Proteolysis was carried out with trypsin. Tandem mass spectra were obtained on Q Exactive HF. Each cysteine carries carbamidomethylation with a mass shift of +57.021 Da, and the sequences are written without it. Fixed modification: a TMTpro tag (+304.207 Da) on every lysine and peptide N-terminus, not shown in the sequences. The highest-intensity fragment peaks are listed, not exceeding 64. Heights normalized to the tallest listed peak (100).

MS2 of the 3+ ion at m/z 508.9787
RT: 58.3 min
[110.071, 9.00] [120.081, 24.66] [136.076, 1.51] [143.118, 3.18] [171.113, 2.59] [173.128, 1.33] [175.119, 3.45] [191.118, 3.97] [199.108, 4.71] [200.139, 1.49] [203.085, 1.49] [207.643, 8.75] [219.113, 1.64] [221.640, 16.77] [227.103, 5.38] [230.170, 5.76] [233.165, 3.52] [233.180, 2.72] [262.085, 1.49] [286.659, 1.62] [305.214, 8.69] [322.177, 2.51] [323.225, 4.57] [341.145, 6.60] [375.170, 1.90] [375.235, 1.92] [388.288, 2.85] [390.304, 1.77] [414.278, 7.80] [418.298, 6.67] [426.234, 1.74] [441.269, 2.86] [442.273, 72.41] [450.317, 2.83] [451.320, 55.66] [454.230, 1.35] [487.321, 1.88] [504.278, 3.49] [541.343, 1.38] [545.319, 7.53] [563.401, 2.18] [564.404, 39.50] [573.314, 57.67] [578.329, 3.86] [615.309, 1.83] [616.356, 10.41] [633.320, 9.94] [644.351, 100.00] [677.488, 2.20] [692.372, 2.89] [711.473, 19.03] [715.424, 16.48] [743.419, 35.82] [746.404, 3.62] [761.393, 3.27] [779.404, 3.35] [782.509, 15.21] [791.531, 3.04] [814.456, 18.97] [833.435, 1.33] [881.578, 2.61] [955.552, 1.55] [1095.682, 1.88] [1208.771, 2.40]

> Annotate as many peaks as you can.
- y1, 451.320
- y2, 564.404
- y3, 711.473
- y4, 782.509
- y5, 881.578
- b1, 442.273
- b1++, 221.640
- b2, 573.314
- b3, 644.351
- b4, 743.419
- b5, 814.456
- a1, 414.278
- a2, 545.319
- a3, 616.356
- a4, 715.424
- internal AV-CO, 143.118
- internal AV, 171.113
- internal AF-CO, 191.118
- internal MA, 203.085
- internal AF, 219.113
- imm. H, 110.071
- imm. F, 120.081
- whole tag, 305.214

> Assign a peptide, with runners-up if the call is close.
#1 HMAVAFLK (secure)

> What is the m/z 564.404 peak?
The annotation at m/z 564.404 is y2, which stands for the last 2 residues (LK), charge 1+.

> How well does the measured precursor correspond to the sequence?
The calculated m/z equals 508.9787; accordingly, the error equals 0.0 ppm.

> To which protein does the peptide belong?
Galactose-3-O-sulfotransferase 3 (Gal3st3, F7F952), residues 63 to 70.